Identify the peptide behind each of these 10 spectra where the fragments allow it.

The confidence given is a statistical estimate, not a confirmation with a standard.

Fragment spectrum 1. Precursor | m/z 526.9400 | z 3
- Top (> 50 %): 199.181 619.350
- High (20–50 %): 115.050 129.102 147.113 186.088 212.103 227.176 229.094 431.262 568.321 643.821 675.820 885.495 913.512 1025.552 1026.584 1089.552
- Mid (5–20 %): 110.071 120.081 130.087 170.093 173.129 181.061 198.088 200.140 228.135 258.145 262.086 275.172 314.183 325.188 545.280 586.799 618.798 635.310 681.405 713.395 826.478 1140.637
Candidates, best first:
* LLNM[Oxidation]GM[Oxidation]GFLHGVQK isolated at M+2	0.99
Modified residues: oxidation on M4 and oxidation on M6
Annotation:
147.113 → y1
275.172 → y2
431.262 → y4
568.321 → y5
681.405 → y6
885.495 → y8
1089.552 → y10
618.798 → y11²⁺
675.820 → y12²⁺
227.176 → b2
545.280 → b5
129.102 → y1-H2O
130.087 → y1-NH3
258.145 → y2-NH3
1025.552 → y10-CH4SO
586.799 → y11-CH4SO²⁺
643.821 → y12-CH4SO²⁺
199.181 → a2
200.140 → int(LN-CO)
228.135 → int(LN)
262.086 → int(NM[Oxidation])
110.071 → imm(H)
120.081 → imm(F)

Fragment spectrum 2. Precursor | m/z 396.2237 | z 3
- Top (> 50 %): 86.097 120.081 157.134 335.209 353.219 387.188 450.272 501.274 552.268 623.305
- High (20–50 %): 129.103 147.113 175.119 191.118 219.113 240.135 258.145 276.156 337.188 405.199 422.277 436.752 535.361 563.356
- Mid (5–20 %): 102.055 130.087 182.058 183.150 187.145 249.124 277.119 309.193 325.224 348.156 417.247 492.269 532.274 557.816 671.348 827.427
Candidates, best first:
* [Glu->pyro-Glu]-EKLPLAFEEK isolated at M+1	0.99
Modified residues: cyclisation to pyroglutamate on the N-terminus
Annotation:
147.113 → y1
276.156 → y2
405.199 → y3
552.268 → y4
623.305 → y5
240.135 → b2
353.219 → b3
450.272 → b4
563.356 → b5
129.103 → y1-H2O
130.087 → y1-NH3
258.145 → y2-H2O
387.188 → y3-H2O
335.209 → b3-H2O
325.224 → a3
422.277 → a4
535.361 → a5
191.118 → int(AF-CO)
219.113 → int(AF)
249.124 → int(FE-CO)
277.119 → int(FE)
348.156 → int(AFE)
86.097 → imm(L/I)
102.055 → imm(E)
120.081 → imm(F)

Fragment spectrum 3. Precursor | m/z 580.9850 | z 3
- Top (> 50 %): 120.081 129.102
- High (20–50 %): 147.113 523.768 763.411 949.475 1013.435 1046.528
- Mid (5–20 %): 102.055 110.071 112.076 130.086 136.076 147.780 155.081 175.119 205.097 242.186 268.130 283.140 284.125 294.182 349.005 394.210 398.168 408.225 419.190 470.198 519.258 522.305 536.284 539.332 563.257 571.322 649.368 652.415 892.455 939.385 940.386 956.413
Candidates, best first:
* [Acetyl]-LKKPANPGENIQNFK isolated at M+1	0.85
* [Acetyl]-LKKPAN[Deamidated]PGENIQNFK	0.15
Modified residues: acetylation on the N-terminus
Annotation (top candidate):
147.113 → y1
294.182 → y2
408.225 → y3
536.284 → y4
649.368 → y5
763.411 → y6
892.455 → y7
949.475 → y8
1046.528 → y9
523.768 → y9²⁺
129.102 → y1-H2O
130.086 → y1-NH3
519.258 → y4-NH3
155.081 → int(PG)
283.140 → int(PAN)
284.125 → int(PGE)
398.168 → int(NPGE)
102.055 → imm(E)
120.081 → imm(F)

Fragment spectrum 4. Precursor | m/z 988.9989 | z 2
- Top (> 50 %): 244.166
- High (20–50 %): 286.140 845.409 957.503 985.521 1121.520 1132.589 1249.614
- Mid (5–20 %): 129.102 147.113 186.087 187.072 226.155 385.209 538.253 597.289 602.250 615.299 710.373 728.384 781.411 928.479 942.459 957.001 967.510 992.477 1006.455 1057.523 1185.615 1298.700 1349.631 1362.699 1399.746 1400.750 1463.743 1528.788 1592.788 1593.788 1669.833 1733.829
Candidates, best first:
* GEVVETLKEFPELM[Oxidation]DPK	0.99
Modified residues: oxidation on M14
Annotation:
147.113 → y1
244.166 → y2
845.409 → y7
992.477 → y8
1121.520 → y9
1249.614 → y10
1362.699 → y11
1463.743 → y12
1592.788 → y13
187.072 → b2
286.140 → b3
385.209 → b4
615.299 → b6
728.384 → b7
985.521 → b9
1132.589 → b10
1733.829 → b15
129.102 → y1-H2O
226.155 → y2-H2O
781.411 → y7-CH4SO
928.479 → y8-CH4SO
1057.523 → y9-CH4SO
1185.615 → y10-CH4SO
1298.700 → y11-CH4SO
1399.746 → y12-CH4SO
1528.788 → y13-CH4SO
597.289 → b6-H2O
710.373 → b7-H2O
967.510 → b9-H2O
1669.833 → b15-CH4SO
957.001 → prec-CH4SO²⁺
602.250 → int(PELM[Oxidation]D)
957.503 → prec-CH4SO²⁺ 13C
1400.750 → y12-CH4SO 13C
1593.788 → y13 13C

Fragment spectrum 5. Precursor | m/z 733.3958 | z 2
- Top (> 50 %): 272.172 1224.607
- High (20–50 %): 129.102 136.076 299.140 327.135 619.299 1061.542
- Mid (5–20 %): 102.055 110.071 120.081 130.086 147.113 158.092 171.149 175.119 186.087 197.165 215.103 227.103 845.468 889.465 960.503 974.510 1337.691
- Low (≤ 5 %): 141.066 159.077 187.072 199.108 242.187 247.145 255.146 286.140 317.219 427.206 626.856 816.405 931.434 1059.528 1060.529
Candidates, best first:
* KIYSELIGNLC[Carbamidomethyl]R	0.99
Modified residues: carbamidomethylation on C11
Annotation:
175.119 → y1
619.299 → y5
845.468 → y7
974.510 → y8
1061.542 → y9
1224.607 → y10
1337.691 → y11
242.187 → b2
158.092 → y1-NH3
102.055 → imm(E)
136.076 → imm(Y)

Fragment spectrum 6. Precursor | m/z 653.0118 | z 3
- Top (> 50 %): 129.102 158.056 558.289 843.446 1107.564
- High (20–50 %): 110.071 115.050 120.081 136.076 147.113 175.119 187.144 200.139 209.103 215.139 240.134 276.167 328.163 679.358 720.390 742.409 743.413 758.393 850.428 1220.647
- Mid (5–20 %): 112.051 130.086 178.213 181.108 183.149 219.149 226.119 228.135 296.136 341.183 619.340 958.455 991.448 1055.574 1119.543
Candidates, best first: unidentified

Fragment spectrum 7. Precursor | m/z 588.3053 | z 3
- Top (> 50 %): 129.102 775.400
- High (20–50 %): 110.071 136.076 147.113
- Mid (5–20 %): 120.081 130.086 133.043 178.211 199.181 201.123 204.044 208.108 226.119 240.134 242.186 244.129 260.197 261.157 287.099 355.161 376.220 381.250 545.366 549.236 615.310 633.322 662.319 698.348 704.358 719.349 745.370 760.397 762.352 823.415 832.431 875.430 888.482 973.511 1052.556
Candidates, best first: no peptide assigned

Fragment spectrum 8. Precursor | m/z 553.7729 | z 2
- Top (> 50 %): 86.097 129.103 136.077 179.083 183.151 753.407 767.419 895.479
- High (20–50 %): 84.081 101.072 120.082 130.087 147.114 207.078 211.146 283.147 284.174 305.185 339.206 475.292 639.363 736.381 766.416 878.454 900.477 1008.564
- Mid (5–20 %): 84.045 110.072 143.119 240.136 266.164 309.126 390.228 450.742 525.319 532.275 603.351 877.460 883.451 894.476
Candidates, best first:
* [Acetyl]-YFNNLQHK isolated at M+1	0.99
Modified residues: acetylation on the N-terminus
Annotation:
147.114 → y1
284.174 → y2
525.319 → y4
639.363 → y5
753.407 → y6
900.477 → y7
450.742 → y7²⁺
129.103 → y1-H2O
130.087 → y1-NH3
266.164 → y2-H2O
736.381 → y6-NH3
883.451 → y7-NH3
84.045 → imm(Q-NH3)
84.081 → imm(K-NH3)
86.097 → imm(L/I)
101.072 → imm(Q)
110.072 → imm(H)
120.082 → imm(F)
136.077 → imm(Y)

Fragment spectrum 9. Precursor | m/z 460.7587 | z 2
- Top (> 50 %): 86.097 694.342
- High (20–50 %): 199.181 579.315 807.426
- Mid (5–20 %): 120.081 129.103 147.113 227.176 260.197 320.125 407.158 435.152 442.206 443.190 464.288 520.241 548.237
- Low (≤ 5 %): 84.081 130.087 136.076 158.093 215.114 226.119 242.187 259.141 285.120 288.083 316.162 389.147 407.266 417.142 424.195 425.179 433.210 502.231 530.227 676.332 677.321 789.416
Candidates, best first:
* ILDN[Deamidated]GFLK	0.99
Modified residues: deamidation on N4
Annotation:
147.113 → y1
260.197 → y2
407.266 → y3
464.288 → y4
579.315 → y5
694.342 → y6
807.426 → y7
227.176 → b2
129.103 → y1-H2O
130.087 → y1-NH3
242.187 → y2-H2O
676.332 → y6-H2O
677.321 → y6-NH3
789.416 → y7-H2O
199.181 → a2
288.083 → int(DN[Deamidated]G)
320.125 → int(N[Deamidated]GF)
433.210 → int(N[Deamidated]GFL)
435.152 → int(DN[Deamidated]GF)
84.081 → imm(K-NH3)
86.097 → imm(L/I)
120.081 → imm(F)

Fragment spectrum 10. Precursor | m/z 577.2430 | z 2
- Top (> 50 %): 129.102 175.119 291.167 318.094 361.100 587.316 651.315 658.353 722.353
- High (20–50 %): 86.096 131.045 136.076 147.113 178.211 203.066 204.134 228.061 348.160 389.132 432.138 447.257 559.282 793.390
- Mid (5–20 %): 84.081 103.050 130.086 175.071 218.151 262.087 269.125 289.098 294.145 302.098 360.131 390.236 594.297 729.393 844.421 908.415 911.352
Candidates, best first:
* [Acetyl]-SDDAAGM[Oxidation]GVSGK isolated at M+1	0.90
Modified residues: acetylation on the N-terminus and oxidation on M7
Annotation:
147.113 → y1
204.134 → y2
291.167 → y3
390.236 → y4
447.257 → y5
594.297 → y6
651.315 → y7
722.353 → y8
793.390 → y9
908.415 → y10
129.102 → y1-H2O
130.086 → y1-NH3
587.316 → y7-CH4SO
658.353 → y8-CH4SO
729.393 → y9-CH4SO
844.421 → y10-CH4SO
262.087 → int(GM[Oxidation]G)
302.098 → int(DDA)
84.081 → imm(K-NH3)

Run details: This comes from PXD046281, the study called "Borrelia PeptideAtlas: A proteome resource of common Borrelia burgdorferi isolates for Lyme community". The analysed material came from Borreliella burgdorferi.